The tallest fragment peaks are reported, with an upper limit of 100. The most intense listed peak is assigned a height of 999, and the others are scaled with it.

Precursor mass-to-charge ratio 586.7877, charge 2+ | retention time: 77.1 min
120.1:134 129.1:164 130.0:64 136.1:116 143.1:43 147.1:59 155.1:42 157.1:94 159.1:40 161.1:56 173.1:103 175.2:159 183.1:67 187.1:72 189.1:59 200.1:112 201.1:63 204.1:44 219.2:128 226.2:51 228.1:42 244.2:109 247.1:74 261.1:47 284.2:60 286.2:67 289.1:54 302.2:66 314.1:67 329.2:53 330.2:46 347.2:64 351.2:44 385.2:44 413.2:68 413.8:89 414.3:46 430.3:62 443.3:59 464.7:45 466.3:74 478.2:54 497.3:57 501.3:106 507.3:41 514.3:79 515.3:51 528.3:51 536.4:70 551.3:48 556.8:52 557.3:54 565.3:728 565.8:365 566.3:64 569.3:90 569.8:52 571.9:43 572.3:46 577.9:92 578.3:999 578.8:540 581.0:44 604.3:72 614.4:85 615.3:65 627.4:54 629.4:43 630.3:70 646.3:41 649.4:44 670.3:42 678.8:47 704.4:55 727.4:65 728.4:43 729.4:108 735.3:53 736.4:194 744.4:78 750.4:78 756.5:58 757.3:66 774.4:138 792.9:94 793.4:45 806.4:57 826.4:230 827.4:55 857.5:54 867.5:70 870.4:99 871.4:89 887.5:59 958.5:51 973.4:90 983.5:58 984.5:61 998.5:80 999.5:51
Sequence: (carb)-RFPPYYMR (confidence 75%); alternatively other (confidence 25%)
What each peak is: [(120.1, "imm(F)"), (136.1, "imm(Y)"), (157.1, "y1-H2O"), (175.2, "y1"), (200.1, "b1"), (289.1, "y2-NH3"), (329.2, "b2-H2O"), (347.2, "b2"), (413.8, "y6^2"), (577.9, "parent-H2O^2"), (704.4, "b5"), (729.4, "y5"), (826.4, "y6"), (827.4, "y6 iso1"), (867.5, "b6"), (973.4, "y7"), (998.5, "b7"), (999.5, "b7 iso1")]

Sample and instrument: The sample originates from Homo sapiens. The digestion used trypsin. The instrument was Orbitrap Fusion Lumos, and the fragmentation method was HCD. Fragment masses are of low resolution, good to about 0.5 m/z.